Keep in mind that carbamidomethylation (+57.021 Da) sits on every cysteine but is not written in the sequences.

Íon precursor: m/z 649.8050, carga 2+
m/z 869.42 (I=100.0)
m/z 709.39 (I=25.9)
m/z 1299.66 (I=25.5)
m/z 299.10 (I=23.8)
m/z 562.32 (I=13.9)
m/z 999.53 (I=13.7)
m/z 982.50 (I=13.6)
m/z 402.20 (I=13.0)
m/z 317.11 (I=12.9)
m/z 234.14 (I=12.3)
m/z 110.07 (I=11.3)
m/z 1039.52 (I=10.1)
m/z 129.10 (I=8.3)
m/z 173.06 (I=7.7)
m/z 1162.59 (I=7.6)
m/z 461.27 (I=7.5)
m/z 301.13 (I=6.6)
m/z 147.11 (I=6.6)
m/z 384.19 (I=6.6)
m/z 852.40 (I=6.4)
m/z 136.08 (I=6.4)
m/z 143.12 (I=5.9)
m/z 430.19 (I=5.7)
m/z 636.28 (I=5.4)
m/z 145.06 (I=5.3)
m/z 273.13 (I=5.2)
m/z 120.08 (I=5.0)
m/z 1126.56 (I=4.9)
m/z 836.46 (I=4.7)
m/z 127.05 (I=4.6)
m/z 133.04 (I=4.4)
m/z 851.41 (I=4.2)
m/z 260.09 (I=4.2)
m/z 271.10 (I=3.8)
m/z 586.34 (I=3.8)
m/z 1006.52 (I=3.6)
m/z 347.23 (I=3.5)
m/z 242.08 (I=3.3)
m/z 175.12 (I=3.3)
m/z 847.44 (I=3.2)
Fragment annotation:
147.11: y1+
234.14: y2+
347.23: y3+
461.27: y4+
562.32: y5+
709.39: y6+
869.42: y7+
982.50: y8+
1039.52: y9+
1126.56: y10+
173.06: b2+
260.09: b3+
317.11: b4+
430.19: b5+
129.10: y1-H2O+
851.41: y7-H2O+
852.40: y7-NH3+
242.08: b3-H2O+
299.10: b4-H2O+
145.06: a2+
402.20: a5+
120.08: imm. F
133.04: imm. C(cam)
Sequence: GDSGLCFTNLSK (almost certain)
Mass error: -1.4 ppm
Matched intensity: 71%
Protein match: Ribosome assembly factor mrt4 (LOC104238412, A0A1U7XG68)
Order not fixed by the main ion series: G1-D2

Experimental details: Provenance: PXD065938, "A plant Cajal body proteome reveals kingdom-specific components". Material from Nicotiana benthamiana was analysed. Conditions of this sample: material: leaf nuclear fractions and isolated Cajal bodies; extract: fluorescence-activated sorted nuclei and particles, crosslink reversed; method: label-free, Orbitrap Exploris 480, top20 HCD; pooled peak list. Proteolytic enzyme: trypsin. Processing: isotope clusters collapsed and converted to charge 1; other peaks left as measured.